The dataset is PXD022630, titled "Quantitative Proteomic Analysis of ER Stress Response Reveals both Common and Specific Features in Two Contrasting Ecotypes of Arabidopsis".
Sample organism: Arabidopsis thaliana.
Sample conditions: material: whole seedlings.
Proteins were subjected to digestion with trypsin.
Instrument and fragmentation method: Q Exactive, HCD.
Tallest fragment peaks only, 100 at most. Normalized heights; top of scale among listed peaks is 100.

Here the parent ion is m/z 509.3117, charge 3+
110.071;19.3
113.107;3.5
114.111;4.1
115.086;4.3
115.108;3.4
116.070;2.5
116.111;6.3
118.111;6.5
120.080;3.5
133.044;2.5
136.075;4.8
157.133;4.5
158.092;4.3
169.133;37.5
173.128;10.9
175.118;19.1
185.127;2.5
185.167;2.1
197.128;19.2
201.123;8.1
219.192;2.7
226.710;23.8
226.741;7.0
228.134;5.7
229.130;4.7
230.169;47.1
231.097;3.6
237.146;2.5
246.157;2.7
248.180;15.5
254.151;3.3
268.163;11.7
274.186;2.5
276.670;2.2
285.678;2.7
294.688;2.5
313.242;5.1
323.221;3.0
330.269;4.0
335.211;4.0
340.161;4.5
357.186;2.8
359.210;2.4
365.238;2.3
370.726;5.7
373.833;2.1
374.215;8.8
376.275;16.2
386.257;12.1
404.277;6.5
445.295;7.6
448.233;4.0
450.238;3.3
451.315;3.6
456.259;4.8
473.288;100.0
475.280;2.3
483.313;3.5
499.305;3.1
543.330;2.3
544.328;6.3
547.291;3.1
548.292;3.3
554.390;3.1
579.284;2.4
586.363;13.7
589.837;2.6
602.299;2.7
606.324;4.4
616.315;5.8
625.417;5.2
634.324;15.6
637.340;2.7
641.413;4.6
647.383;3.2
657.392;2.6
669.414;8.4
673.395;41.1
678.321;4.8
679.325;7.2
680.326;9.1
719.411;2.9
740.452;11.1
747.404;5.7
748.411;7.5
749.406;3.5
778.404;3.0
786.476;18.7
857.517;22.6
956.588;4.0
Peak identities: 175.118 [y1+], 246.157 [y2+], 374.215 [y3+], 586.363 [y5+], 673.395 [y6+], 786.476 [y7+], 857.517 [y8+], 956.588 [y9+], 473.288 [b2+], 237.146 [b2++], 285.678 [b3++], 669.414 [b4+], 335.211 [b4++], 740.452 [b5+], 370.726 [b5++], 158.092 [y1-NH3+], 229.130 [y2-NH3+], 357.186 [y3-NH3+], 456.259 [b2-NH3+], 276.670 [b3-H2O++], 445.295 [a2+], 641.413 [a4+], 268.163 [PVA internal], 554.390 [K(+229.16)PV internal], 625.417 [K(+229.16)PVA internal], 230.169 [tag ion]
Sequence: DK(+229.16)PVALSIVQAR 0.99
Mods: a TMT 6/10/11-plex tag on K2; Molecular formula: C65[13C]4H121N18[15N]O19; Precursor mass error: -3.8 ppm; Intensity explained: 48%; Cleavages seen: 9 of 11; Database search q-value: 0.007; Precursor neutral mass: 1524.913 Da